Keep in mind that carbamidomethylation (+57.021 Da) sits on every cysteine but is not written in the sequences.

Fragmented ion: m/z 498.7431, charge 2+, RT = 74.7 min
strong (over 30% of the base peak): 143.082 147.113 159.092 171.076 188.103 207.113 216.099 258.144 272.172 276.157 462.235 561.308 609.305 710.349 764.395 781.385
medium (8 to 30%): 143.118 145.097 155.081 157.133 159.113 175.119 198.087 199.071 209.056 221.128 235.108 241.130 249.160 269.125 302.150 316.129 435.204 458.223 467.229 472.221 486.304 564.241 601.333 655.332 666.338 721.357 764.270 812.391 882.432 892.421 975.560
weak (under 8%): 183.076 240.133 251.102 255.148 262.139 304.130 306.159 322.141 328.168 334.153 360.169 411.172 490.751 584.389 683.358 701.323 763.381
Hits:
1) NTATFWEK: 0.99
Modified residues: none
Formula: C46H65N11O14
Calculated mass: 995.4712 Da
Neutral mass: 995.472 Da
Stretches of unproven order: none
Labelled peaks: y1+ at 147.113 | y2+ at 276.157 | y3+ at 462.235 | y4+ at 609.305 | y5+ at 710.349 | y6+ at 781.385 | y7+ at 882.432 | b2+ at 216.099 | y2-H2O+ at 258.144 | y6-H2O+ at 763.381 | b2-H2O+ at 198.087 | b2-NH3+ at 199.071 | b3-H2O+ at 269.125 | a2+ at 188.103 | int FW-CO at 306.159 | int WE at 316.129 | int FW at 334.153 | int TFW at 435.204 | int TFWE at 564.241 | imm W at 159.092

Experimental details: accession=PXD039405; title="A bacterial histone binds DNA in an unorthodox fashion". Recorded for this sample: organism: Bdellovibrio bacteriovorus; material: cells; extract: whole cell extract; method: Q Exactive, HCD, 120 min gradient. The protein sample was treated with trypsin for digestion. The fragments were produced by HCD.